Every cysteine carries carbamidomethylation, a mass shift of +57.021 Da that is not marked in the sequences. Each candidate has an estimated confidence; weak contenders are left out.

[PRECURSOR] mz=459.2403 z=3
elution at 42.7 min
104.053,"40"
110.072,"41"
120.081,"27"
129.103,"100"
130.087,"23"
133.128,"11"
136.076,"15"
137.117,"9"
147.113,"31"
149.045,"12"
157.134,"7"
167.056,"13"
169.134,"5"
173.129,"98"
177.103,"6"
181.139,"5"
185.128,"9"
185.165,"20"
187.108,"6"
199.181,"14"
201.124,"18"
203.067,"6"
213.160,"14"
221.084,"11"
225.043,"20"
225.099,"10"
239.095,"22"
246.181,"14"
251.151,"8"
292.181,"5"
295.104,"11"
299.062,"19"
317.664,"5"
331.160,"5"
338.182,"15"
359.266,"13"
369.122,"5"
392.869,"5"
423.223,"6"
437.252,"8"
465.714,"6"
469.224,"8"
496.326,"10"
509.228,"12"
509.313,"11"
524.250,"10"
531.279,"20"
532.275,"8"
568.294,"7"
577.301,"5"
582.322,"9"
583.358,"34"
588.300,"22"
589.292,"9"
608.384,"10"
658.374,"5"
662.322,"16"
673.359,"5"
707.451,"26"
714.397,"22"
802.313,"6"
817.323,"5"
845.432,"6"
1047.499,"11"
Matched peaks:
y1 +K: 147.113
y2 +V: 246.181
y3 +L: 359.266
y4 +H: 496.326
y5 +S: 583.358
y5++: 292.181
y6 +M: 714.397
y7 +M: 845.432
y7++: 423.223
y9 +SD: 1047.499
y9++: 524.250
y10++ +K: 588.300
b2 +SL: 201.124
b5 +KSD: 531.279
b6 +M: 662.322
b9++ +MSH: 509.228
y1-H2O: 129.103
y1-NH3: 130.087
a2: 173.129
int LV-CO: 185.165
int SD: 203.067
int LV: 213.160
int SH: 225.099
int HL: 251.151
int KSD: 331.160
int SHL: 338.182
int SHLV: 437.252
int MSHL: 469.224
imm(M): 104.053
imm(H): 110.072
Possible peptides:
- SLKSDMMSHLVK: firm
Mods: none
Monoisotopic mass: 1374.6999 Da
Error: -0.6 ppm
From protein: DNA replication licensing factor MCM5 (MCM5, P33992)
Taxon: Homo sapiens

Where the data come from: The specimen is from Homo sapiens. Recorded for this sample: extract: whole proteome; method: triplex SILAC (light/medium/heavy), basic reversed-phase fractionation, Q Exactive; silac mix: light DMSO, medium lenalidomide 1 uM, heavy lenalidomide 10 uM; fraction: 11. The peptides result from digestion with trypsin. Fragmentation was carried out by HCD.